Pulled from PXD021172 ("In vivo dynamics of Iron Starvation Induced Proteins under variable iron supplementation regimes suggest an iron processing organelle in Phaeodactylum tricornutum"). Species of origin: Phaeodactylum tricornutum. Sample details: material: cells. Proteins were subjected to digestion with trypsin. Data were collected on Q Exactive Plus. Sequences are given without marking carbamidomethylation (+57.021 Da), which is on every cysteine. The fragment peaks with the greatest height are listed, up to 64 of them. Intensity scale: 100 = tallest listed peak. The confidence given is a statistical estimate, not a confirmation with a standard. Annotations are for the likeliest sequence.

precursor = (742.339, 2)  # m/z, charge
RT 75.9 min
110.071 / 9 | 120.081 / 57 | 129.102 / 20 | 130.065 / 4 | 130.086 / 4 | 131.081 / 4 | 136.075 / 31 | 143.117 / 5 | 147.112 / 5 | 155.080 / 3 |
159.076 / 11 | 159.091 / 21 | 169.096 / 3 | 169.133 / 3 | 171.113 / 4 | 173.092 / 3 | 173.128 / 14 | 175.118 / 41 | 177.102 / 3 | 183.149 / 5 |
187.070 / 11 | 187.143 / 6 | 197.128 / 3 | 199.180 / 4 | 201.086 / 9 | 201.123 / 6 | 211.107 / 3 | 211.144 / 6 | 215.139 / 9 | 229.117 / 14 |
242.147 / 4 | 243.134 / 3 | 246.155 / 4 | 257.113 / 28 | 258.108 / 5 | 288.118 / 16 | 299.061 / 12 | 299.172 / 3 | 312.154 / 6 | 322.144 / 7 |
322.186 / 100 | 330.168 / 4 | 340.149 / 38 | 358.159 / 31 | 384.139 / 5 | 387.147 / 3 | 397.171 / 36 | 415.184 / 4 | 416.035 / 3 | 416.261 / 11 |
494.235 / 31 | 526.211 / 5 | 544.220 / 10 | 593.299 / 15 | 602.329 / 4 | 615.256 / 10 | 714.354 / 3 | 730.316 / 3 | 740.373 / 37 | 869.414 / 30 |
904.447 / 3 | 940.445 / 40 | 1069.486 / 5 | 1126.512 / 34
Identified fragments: imm. F = 120.08, internal-TG-28 = 131.08, internal-TG = 159.08, internal-EA-28 = 173.09, y1 = 175.12, internal-GE = 187.07, internal-LT-28 = 187.14, internal-LT-18 = 197.13, internal-EA = 201.09, internal-LT = 215.14, a2 = 229.12, b2 = 257.11, internal-GEA = 258.11, internal-TGE = 288.12, y2 = 322.19, a3 = 330.17, b3-18 = 340.15, b3 = 358.16, internal-GEAE = 387.15, b4-18 = 397.17, b4 = 415.18, y4 = 494.24, b5-18 = 526.21, b5 = 544.22, y5 = 593.30, b6 = 615.26, y6 = 740.37, y7 = 869.41, y8 = 940.45, y9 = 1069.49, y10 = 1126.51
Call: (fo)-DLTGEAEFVGDFR [0.75]; alternatively DLT(fo)GEAEFVGDFR [0.10]
The site of the modification is ambiguous.
Precursor neutral mass: 1482.663 Da